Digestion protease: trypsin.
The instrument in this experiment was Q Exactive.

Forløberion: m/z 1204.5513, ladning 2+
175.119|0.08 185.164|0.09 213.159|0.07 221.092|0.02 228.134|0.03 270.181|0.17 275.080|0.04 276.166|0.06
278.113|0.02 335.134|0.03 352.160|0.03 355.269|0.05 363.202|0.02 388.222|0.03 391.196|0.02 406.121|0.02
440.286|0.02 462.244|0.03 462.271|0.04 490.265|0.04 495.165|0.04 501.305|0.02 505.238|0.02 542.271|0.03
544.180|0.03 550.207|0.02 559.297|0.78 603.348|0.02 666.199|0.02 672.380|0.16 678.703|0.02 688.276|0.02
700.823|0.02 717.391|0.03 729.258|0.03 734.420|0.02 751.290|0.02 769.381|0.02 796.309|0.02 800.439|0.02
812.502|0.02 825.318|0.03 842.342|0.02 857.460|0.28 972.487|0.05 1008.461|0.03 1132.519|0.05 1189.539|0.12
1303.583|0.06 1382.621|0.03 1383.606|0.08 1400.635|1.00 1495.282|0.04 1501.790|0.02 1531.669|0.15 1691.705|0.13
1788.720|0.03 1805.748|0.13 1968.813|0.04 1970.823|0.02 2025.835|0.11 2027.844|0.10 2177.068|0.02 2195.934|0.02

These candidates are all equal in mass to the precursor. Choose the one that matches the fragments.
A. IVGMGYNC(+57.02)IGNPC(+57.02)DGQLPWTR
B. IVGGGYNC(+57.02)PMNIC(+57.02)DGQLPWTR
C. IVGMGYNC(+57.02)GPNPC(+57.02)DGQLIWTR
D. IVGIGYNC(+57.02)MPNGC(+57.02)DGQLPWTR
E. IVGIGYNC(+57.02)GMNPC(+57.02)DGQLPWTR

Answer: D
Matched ions (b and y): 15 for A, 12 for B, 6 for C, 25 for D and 20 for E.

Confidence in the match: high
Annotated peaks: y1 at 175.119; a2 at 185.164; b2 at 213.159; GY internal at 221.092; GIG internal at 228.134; b3 at 270.181; NC(+57.02) internal at 275.080; y2 at 276.166; YN internal at 278.113; GYN internal at 335.134; GIGY internal at 391.196; NC(+57.02)M internal at 406.121; b5 at 440.286; y3 at 462.244; GYNC(+57.02) internal at 495.165; y4-17 at 542.271; PNGC(+57.02)D internal at 544.180; y4 at 559.297; b6 at 603.348; y5 at 672.380; y12^2+ at 700.823; b7 at 717.391; y6 at 800.439; y7 at 857.460; y8 at 972.487; b9 at 1008.461; y9 at 1132.519; y10 at 1189.539; y11 at 1303.583; y12-18 at 1382.621; y12-17 at 1383.606; y12 at 1400.635; y13 at 1531.669; y14 at 1691.705; y15-17 at 1788.720; y15 at 1805.748; y16 at 1968.813; y17 at 2025.835; y19 at 2195.934